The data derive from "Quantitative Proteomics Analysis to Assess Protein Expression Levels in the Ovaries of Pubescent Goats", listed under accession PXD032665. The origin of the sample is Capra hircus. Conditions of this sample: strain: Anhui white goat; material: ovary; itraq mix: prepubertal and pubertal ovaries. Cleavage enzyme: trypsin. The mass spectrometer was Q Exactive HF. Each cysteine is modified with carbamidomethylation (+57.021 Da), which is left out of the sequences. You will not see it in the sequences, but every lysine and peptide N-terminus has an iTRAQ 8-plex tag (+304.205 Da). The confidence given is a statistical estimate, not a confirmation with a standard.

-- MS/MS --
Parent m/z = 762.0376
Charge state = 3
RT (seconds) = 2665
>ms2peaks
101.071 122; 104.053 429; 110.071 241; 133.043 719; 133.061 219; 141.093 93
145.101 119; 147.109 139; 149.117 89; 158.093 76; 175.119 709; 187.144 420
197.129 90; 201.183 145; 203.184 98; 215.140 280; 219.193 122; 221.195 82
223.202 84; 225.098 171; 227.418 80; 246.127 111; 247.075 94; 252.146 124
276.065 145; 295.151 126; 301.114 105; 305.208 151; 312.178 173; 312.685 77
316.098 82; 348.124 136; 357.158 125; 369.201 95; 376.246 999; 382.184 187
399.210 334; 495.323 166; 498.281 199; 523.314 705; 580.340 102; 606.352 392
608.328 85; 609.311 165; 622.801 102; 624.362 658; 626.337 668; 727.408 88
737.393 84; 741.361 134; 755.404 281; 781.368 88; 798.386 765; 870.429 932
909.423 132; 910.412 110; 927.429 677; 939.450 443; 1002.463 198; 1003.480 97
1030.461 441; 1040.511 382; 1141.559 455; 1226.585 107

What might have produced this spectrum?
* AFTMDCITLEGDQVSHR (confident)

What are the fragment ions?
376.246 = b1+ | 870.429 = b5+ | 798.386 = y7+ | 133.043 = Imm-C(cam) | 175.119 = y1+ | 523.314 = b2+ | 927.429 = y8+ | 626.337 = y5+ | 624.362 = b3+ | 1141.559 = y10+ | 1030.461 = b6+ | 104.053 = Imm-M | 187.144 = internal IT-CO | 606.352 = b3-H2O+ | 1040.511 = y9+ | 399.210 = y3+ | 755.404 = b4+ | 215.140 = internal IT | 110.071 = Imm-H | 498.281 = y4+ | 1002.463 = a6+ | 382.184 = y3-NH3+ | 312.178 = y2+ | 225.098 = internal SH | 495.323 = a2+ | 609.311 = y5-NH3+ | 276.065 = internal DC | 348.124 = internal TMD | 741.361 = y6+ | 909.423 = y8-H2O+ | 295.151 = y2-NH3+ | 101.071 = Imm-Q | 910.412 = y8-NH3+ | 1226.585 = b8-H2O+ | 301.114 = internal GDQ | 247.075 = internal MD | 197.129 = internal IT-H2O | 727.408 = a4+ | 781.368 = y7-NH3+ | 608.328 = y5-H2O+ | 737.393 = b4-H2O+ | 158.093 = y1-NH3+

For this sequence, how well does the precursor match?
The theoretical m/z is 762.0383, which gives an error of -0.9 ppm.

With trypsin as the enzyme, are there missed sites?
Count: 0.

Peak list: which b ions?
b1, b2, b3, b4, b5 and b6.